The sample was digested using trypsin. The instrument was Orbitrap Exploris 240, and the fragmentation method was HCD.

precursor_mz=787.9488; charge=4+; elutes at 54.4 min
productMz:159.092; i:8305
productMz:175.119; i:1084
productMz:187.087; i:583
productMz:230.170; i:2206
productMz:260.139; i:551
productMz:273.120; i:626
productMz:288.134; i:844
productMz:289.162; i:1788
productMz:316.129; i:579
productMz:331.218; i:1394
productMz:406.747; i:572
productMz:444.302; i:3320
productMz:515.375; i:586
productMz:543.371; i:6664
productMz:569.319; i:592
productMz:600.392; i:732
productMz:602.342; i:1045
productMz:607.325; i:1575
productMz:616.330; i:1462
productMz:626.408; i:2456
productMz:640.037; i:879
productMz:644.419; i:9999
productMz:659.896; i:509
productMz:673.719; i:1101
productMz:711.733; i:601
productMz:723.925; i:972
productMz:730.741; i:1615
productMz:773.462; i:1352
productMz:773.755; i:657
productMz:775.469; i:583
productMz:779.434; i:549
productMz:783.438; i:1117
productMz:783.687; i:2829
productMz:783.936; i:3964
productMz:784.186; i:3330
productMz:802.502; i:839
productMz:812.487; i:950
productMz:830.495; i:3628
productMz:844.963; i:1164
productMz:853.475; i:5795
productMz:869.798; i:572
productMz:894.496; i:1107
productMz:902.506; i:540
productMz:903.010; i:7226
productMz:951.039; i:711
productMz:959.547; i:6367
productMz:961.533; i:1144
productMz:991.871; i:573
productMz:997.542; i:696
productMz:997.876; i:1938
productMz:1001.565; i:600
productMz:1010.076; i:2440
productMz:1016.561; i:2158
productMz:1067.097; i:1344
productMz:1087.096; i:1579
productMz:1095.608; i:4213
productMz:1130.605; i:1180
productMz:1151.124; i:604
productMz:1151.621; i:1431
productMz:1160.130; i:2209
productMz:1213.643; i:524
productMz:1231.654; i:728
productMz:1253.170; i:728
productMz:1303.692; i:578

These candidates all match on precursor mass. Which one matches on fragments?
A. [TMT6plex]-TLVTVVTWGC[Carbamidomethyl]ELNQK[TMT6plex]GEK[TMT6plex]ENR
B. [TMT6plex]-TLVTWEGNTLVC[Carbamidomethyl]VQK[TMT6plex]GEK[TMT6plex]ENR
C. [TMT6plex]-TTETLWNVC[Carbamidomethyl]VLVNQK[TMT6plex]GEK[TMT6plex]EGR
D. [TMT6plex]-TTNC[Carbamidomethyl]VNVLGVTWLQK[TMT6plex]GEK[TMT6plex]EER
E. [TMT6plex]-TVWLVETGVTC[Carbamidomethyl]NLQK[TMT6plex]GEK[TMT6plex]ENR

The answer is B, [TMT6plex]-TLVTWEGNTLVC[Carbamidomethyl]VQK[TMT6plex]GEK[TMT6plex]ENR. Matching the b and y ions to the spectrum gives 12 for A, 31 for B, 4 for C, 3 for D and 7 for E.

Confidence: 99%
Fragment matches:
* 159.092 = immonium W
* 175.119 = y1
* 230.170 = tag ion
* 260.139 = internal TW-CO
* 273.120 = internal GNT
* 288.134 = internal TW
* 289.162 = y2
* 316.129 = internal WE
* 331.218 = b1
* 444.302 = b2
* 515.375 = a3
* 543.371 = b3
* 569.319 = y10^3+
* 602.342 = y11^3+
* 626.408 = b4-H2O
* 640.037 = y12^3+
* 644.419 = b4
* 659.896 = y7^2+
* 673.719 = y13^3+
* 711.733 = y14^3+
* 723.925 = y8^2+
* 730.741 = y15^3+
* 773.462 = y9^2+
* 773.755 = y16^3+
* 775.469 = y4
* 783.438 = p-H2O^4+
* 783.687 = p-NH3^4+
* 783.936 = p-NH3^4+ isotope
* 784.186 = p-NH3^4+ 2nd isotope
* 802.502 = a5
* 812.487 = b5-H2O
* 830.495 = b5
* 844.963 = y10-NH3^2+
* 853.475 = y10^2+
* 894.496 = y11-NH3^2+
* 903.010 = y11^2+
* 951.039 = y12-NH3^2+
* 959.547 = b6
* 961.533 = y6
* 1001.565 = y13-NH3^2+
* 1010.076 = y13^2+
* 1016.561 = b7
* 1067.097 = y14^2+
* 1087.096 = y15-NH3^2+
* 1095.608 = y15^2+
* 1130.605 = b8
* 1151.124 = y16-H2O^2+
* 1151.621 = y16-NH3^2+
* 1160.130 = y16^2+
* 1213.643 = b9-H2O
* 1231.654 = b9
* 1253.170 = y17^2+
* 1303.692 = y18^2+